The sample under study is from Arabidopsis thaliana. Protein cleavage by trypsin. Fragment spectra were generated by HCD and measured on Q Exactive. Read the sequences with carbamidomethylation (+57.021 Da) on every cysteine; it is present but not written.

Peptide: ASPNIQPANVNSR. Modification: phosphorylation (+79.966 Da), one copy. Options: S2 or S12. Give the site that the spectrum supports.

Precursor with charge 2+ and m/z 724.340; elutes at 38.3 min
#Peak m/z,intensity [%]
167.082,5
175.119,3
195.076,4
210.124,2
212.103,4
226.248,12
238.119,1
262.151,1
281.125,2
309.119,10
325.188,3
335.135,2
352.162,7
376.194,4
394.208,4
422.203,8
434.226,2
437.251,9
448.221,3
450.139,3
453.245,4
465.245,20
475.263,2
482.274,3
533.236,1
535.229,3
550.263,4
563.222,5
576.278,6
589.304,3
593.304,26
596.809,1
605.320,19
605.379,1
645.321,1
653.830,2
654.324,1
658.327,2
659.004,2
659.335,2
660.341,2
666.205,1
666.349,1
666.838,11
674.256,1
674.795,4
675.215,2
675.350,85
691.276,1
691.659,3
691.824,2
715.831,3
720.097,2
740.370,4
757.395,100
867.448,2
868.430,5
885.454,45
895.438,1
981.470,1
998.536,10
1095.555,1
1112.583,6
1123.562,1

What is seen for y(11)²⁺ at 605.320, y(7) at 757.395 and y(8) at 885.454 fits S2 and does not fit S12. Result: site S2, AS[Phospho]PNIQPANVNSR.

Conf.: 99%
Peak assignments: 175.12 -> y(1); 212.10 -> int. PN; 238.12 -> b(3)-H3PO4; 262.15 -> y(2); 325.19 -> int. PNI; 352.16 -> b(4)-H3PO4; 376.19 -> y(3); 434.23 -> y(8)-H2O²⁺; 450.14 -> b(4); 453.25 -> int. PNIQ; 465.25 -> b(5)-H3PO4; 475.26 -> y(4); 535.23 -> a(5); 563.22 -> b(5); 589.30 -> y(5); 593.30 -> b(6)-H3PO4; 596.81 -> y(11)-NH3²⁺; 605.32 -> y(11)²⁺; 660.34 -> y(6); 674.26 -> b(6)-NH3; 675.35 -> parent-H3PO4²⁺; 691.28 -> b(6); 715.83 -> parent-NH3²⁺; 740.37 -> y(7)-NH3; 757.40 -> y(7); 867.45 -> y(8)-H2O; 868.43 -> y(8)-NH3; 885.45 -> y(8); 998.54 -> y(9); 1095.56 -> y(10)-NH3; 1112.58 -> y(10)